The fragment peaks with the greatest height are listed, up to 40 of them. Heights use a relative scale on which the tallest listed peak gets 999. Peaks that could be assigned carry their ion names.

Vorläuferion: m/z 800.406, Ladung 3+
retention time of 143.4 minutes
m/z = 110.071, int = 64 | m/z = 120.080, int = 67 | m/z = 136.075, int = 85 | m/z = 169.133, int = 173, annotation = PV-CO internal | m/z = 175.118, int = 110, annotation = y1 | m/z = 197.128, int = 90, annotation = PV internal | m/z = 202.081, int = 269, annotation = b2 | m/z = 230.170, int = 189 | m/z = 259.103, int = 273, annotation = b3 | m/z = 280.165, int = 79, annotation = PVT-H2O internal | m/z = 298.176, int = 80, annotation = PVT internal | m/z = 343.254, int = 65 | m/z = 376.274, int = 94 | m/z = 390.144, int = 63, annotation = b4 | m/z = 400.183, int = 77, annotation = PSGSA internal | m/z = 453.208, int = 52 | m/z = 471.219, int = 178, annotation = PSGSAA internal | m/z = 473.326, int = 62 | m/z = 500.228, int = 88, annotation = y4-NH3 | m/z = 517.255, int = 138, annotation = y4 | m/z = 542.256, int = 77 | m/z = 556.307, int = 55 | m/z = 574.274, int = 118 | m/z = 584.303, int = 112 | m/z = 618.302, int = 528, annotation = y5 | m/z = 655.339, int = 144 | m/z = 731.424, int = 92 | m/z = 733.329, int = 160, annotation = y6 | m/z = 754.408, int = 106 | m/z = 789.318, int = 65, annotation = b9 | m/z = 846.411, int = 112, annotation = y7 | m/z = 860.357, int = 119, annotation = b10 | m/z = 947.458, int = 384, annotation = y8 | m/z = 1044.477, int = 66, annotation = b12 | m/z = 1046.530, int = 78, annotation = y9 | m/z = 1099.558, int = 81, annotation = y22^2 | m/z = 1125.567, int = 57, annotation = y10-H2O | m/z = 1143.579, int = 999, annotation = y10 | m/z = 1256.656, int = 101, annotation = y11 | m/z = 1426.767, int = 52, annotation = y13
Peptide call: NSGMPSGSAAIAVLPVTLDTPMNR (confidence 0.99)
PTMs: none; Elemental formula: C101H171N29O34S2; Theoretical neutral mass: 2398.1985 Da; Matched intensity: 76%; Cleavages seen: 16 of 23; Protein's organism: Felis catus; Neutral mass: 2398.196 Da; Residues whose order the peaks leave open: N1-S2, P5-A9, P21-N23

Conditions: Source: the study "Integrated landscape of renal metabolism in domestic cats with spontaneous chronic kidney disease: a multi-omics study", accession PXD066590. Source species: Felis catus. Sample details: material: kidney cortex. Peptides were generated by digestion with trypsin. Measured on Orbitrap Fusion Lumos.